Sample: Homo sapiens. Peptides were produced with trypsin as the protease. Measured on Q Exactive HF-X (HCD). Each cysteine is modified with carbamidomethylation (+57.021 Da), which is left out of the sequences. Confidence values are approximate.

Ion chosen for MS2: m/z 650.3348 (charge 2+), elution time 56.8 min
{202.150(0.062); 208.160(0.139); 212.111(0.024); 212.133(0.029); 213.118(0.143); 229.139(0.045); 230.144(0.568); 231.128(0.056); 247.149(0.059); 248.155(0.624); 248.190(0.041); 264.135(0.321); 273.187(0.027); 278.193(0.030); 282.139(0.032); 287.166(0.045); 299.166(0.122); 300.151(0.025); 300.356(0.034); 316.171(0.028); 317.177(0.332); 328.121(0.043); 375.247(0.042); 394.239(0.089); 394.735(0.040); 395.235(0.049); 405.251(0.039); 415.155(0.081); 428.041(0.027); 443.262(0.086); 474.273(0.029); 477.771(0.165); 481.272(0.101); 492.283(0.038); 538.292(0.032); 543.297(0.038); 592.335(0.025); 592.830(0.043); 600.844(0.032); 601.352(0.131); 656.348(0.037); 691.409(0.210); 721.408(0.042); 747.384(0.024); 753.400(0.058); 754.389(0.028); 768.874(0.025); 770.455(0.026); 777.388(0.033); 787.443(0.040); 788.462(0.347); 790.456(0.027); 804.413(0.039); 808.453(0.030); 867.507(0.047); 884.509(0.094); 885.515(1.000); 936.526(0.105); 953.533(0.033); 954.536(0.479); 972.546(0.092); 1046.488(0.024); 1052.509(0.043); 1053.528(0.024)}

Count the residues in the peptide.
A total of 11 residues.

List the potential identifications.
DK[Label:2H(4)]S[Phospho]PPPLSWGK[Label:2H(4)]
Match probability: 99%

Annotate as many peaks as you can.
208.160 (y2); 394.239 (y3); 481.272 (y4); 691.409 (y6); 788.462 (y7); 394.735 (y7^2+); 885.515 (y8); 443.262 (y8^2+); 1052.509 (y9); 248.155 (b2); 415.155 (b3); 770.455 (y7-H2O); 867.507 (y8-H2O); 954.536 (y9-H3PO4); 477.771 (y9-H3PO4^2+); 230.144 (b2-H2O); 231.128 (b2-NH3); 317.177 (b3-H3PO4); 808.453 (b8-H3PO4); 601.352 (precursor-H3PO4^2+); 405.251 (internal PPPL); 492.283 (internal PPPLS)

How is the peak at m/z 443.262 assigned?
You are looking at y8^2+ at m/z 443.262, which corresponds to the last 8 residues (PPPLSWGK), charge 2+.